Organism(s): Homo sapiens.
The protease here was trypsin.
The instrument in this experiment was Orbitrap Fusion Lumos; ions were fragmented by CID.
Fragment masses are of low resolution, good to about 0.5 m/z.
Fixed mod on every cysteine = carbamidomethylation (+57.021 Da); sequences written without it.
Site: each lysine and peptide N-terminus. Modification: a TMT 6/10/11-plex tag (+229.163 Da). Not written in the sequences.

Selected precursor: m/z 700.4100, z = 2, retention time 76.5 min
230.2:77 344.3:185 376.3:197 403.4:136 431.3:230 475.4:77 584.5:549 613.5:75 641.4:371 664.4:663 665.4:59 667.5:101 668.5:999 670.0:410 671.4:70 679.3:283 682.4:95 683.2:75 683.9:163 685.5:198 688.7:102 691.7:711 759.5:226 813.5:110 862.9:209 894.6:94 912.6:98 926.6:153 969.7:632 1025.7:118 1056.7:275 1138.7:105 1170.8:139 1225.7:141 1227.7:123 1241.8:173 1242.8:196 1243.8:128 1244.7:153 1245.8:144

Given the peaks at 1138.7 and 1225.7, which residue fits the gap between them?
The difference is 87.0, which corresponds to serine (S), residue mass 87.0.

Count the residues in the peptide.
11 amino acid residues.

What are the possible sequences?
NSPLPSSIISR 0.99

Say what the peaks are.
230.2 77 unassigned
344.3 185 b1+
376.3 197 unassigned
403.4 136 a2+
431.3 230 b2+
475.4 77 unassigned
584.5 549 unassigned
613.5 75 a4+
641.4 371 b4+
664.4 663 unassigned
665.4 59 unassigned
667.5 101 unassigned
668.5 999 unassigned
670.0 410 unassigned
671.4 70 unassigned
679.3 283 unassigned
682.4 95 unassigned
683.2 75 unassigned
683.9 163 unassigned
685.5 198 unassigned
688.7 102 unassigned
691.7 711 p-H2O++
759.5 226 y7+
813.5 110 unassigned
862.9 209 unassigned
894.6 94 b7-H2O+
912.6 98 b7+
926.6 153 unassigned
969.7 632 y9+
1025.7 118 b8+
1056.7 275 y10+
1138.7 105 b9+
1170.8 139 unassigned
1225.7 141 b10+
1227.7 123 unassigned
1241.8 173 unassigned
1242.8 196 unassigned
1243.8 128 unassigned
1244.7 153 unassigned
1245.8 144 unassigned

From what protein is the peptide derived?
Fanconi anemia group J protein (BRIP1, Q9BX63), residues 955 to 965.

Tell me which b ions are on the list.
b1, b2, b4, b7, b8, b9 and b10.